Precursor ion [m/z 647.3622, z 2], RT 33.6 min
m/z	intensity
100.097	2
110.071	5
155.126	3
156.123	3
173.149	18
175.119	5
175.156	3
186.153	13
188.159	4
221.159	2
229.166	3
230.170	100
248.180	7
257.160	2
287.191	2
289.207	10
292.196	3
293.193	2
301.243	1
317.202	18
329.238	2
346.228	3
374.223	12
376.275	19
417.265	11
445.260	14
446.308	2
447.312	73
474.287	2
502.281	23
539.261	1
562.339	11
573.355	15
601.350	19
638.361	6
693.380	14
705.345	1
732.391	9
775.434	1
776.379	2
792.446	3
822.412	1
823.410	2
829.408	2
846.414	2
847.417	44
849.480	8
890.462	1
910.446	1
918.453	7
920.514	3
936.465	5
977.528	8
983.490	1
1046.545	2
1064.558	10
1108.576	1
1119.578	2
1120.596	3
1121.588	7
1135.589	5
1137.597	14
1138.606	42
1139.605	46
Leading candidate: [TMT6plex]-SGAGVMDAK[TMT6plex] [secure]
Elemental formula: C49[13C]8H98N12[15N]2O17S
Calculated mass: 1292.7164 Da
Mass error: -5.1 ppm
Bonds covered: 8 of 8
Order taken from the database: none
Interpreted peaks: [(376.275, "y1"), (447.312, "y2"), (562.339, "y3"), (693.380, "y4"), (792.446, "y5"), (920.514, "y7"), (977.528, "y8"), (317.202, "b1"), (374.223, "b2"), (445.260, "b3"), (502.281, "b4"), (601.350, "b5"), (732.391, "b6"), (847.417, "b7"), (918.453, "b8"), (829.408, "b7-H2O"), (289.207, "a1"), (346.228, "a2"), (417.265, "a3"), (474.287, "a4"), (573.355, "a5"), (890.462, "a8"), (638.361, "precursor-H2O(2+)"), (230.170, "whole tag")]

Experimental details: Cleavage enzyme: trypsin. Instrument used: Q Exactive. Fragmentation used: HCD.